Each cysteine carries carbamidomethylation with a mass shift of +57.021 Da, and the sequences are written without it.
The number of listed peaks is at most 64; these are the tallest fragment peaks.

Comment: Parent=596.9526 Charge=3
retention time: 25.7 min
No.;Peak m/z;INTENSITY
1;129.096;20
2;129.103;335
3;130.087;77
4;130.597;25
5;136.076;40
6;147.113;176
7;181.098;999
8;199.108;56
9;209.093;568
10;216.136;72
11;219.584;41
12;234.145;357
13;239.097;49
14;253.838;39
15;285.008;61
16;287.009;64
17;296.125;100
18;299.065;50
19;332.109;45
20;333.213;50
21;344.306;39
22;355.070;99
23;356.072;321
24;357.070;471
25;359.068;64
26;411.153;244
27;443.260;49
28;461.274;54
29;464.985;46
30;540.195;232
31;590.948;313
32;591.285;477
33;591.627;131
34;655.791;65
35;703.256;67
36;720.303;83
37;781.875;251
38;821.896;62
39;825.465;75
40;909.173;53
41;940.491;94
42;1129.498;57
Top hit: (+42.01)-SPSDEYKDNLHQVSK, firm
Mods: acetylation on the N-terminus | Chemical formula: C76H117N21O29 | Theoretical neutral mass: 1787.8326 Da | Mass error: +1.9 ppm | Intensity explained: 60% | Bond coverage: 7 of 14 | Organism: Homo sapiens | Neutral mass: 1787.836 Da
Peaks accounted for:
mz,ion
147.11,y1
234.15,y2
333.21,y3
461.27,y4
825.47,y7
940.49,y8
781.88,y13++
129.10,y1-H2O
130.09,y1-NH3
216.14,y2-H2O
443.26,y4-H2O
821.90,y14-NH3++
209.09,b2-H2O
296.13,b3-H2O
411.15,b4-H2O
540.20,b5-H2O
703.26,b6-H2O
655.79,b11-H2O++
720.30,b12-NH3++
199.11,a2
590.95,precursor-H2O+++
591.29,precursor-NH3+++
332.11,int SDE
136.08,imm Y

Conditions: Sample organism: Homo sapiens. The proteins underwent trypsin digestion. Fragment ions were generated by HCD.